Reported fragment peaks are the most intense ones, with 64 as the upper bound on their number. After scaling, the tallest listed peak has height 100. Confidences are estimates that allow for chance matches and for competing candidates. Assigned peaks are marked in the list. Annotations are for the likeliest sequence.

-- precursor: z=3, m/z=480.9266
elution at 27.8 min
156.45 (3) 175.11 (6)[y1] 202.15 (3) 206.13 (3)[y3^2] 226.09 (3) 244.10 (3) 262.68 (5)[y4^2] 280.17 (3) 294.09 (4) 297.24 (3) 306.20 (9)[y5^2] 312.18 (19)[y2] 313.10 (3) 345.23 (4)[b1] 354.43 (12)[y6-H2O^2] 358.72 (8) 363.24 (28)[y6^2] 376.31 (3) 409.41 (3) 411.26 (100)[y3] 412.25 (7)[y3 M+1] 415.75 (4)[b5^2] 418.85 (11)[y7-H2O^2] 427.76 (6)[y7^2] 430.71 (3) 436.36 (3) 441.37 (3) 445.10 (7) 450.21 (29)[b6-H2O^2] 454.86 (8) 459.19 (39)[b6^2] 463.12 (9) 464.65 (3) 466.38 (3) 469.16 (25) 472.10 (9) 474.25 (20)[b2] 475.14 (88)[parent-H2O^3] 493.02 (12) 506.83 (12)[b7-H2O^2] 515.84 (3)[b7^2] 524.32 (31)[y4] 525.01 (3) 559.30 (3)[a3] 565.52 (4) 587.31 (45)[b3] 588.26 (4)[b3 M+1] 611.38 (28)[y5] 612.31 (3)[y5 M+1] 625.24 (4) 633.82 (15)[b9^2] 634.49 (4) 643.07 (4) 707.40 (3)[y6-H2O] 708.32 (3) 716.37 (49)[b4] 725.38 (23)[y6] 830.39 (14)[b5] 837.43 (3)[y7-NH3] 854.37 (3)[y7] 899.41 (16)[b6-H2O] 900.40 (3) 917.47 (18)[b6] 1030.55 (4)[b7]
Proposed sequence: [TMT6plex]-DEIENSIVHR, 99%
PTMs: a TMT 6/10/11-plex tag on the N-terminus; Elemental formula: C58[13C]4H102N17[15N]O21; Theoretical neutral mass: 1439.7571 Da; Error: +0.6 ppm; Intensity explained: 82%; Bonds covered: 9 of 9; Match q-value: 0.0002; Residues the ladder does not order: none

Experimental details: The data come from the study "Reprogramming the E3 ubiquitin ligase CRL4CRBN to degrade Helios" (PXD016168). In terms of species, the sample is from Homo sapiens. The sample: run type: fraction series; strain: Jurkat; material: cells; health: T-cell acute lymphoblastic leukemia cell line; time: 4 hours; tmt channels: vehicle (DMSO) x3, ALV1 1 µM, ALV2 1 µM; fraction: 4. The sample was digested using trypsin. Mass spectrometer: Orbitrap Fusion Lumos. Fragmentation method: CID. Expect fragment mass errors of up to 0.5 m/z.